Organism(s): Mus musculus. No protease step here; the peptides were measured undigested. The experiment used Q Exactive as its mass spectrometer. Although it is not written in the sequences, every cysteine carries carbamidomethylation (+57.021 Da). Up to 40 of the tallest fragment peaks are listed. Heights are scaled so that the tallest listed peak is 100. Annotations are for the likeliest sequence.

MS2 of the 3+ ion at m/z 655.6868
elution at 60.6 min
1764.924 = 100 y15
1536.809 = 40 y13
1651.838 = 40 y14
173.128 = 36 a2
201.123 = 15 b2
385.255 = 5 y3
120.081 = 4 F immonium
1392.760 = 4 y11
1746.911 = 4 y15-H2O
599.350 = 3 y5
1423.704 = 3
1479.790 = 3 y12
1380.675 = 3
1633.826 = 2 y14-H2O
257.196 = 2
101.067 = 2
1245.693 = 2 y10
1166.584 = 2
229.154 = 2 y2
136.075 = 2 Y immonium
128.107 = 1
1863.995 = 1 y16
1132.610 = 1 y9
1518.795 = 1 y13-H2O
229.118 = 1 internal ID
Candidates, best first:
#1 TVIDGSFIVRYDVDRPL (prob. 99%)
Modifications: none
Share of listed intensity explained: 95%
Backbone bonds with an ion: 11 of 16
Species: Bos taurus
Observed mass: 1964.039 Da